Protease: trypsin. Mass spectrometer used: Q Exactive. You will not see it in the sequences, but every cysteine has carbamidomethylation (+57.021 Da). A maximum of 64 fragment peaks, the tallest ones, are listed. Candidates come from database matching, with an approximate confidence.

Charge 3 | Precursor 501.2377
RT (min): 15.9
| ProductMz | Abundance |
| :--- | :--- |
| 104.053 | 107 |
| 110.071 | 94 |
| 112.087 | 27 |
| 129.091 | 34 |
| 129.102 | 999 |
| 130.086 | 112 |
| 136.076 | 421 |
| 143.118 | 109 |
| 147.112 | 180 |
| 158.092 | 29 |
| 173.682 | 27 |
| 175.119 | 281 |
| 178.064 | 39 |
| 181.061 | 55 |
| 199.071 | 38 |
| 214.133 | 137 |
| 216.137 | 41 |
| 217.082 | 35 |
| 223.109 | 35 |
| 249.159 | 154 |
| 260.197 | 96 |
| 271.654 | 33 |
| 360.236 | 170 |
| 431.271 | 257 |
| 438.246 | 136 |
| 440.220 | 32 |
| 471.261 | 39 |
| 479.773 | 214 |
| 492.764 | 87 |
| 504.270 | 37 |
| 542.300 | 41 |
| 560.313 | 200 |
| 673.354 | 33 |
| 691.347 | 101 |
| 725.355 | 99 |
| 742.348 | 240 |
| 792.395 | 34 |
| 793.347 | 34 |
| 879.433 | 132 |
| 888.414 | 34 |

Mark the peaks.
104.053: imm M; 112.087: imm R-17; 136.076: imm Y; 158.092: y_1-17; 175.119: y_1; 216.137: y_4^2+; 217.082: a_2; 271.654: y_5-18^2+; 360.236: y_3; 431.271: y_4; 440.220: y_8^2+; 504.270: y_9^2+; 542.300: y_5-18; 560.313: y_5; 673.354: y_6-18; 691.347: y_6; 792.395: y_7; 793.347: b_7-18; 879.433: y_8

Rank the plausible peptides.
1. EDSYKSTMEAGKR, 98%

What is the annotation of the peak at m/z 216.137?
m/z 216.137 is assigned as y_4^2+, that is, the last 4 residues (AGKR), charge 2+.